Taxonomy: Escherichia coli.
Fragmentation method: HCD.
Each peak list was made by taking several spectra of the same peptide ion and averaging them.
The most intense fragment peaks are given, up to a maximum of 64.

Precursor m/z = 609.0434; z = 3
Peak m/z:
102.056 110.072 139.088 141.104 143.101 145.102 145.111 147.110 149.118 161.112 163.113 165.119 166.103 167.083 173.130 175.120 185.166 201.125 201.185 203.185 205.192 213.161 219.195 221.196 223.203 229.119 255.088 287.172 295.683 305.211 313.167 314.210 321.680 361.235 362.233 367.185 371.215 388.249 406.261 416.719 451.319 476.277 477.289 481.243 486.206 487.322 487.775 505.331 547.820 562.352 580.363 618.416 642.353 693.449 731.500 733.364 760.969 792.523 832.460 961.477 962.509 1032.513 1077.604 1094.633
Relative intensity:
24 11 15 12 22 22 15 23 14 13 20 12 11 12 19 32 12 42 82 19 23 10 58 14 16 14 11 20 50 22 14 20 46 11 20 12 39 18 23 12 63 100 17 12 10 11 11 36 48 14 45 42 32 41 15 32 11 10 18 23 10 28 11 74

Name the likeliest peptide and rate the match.
(itraq8)-TVLIPFENK(itraq8)R
Assignment confidence: 0.99

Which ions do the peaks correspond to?
| m/z | ion |
|---|---|
| 1094.633 | y6 |
| 547.820 | y6++ |
| 618.416 | b3 |
| 505.331 | b2 |
| 175.120 | y1 |
| 102.056 | Imm-E |
| 406.261 | b1 |
| 305.211 | whole tag |
| 731.500 | b4 |
| 361.235 | y3++ |
| 487.322 | b2-H2O |
| 1077.604 | y6-NH3 |

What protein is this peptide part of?
Lon protease (lon, P0A9M0), residues 733 to 742.

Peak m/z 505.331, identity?
The ion observed at m/z 505.331 is b2. It represents the first 2 residues (TV), charge 1+.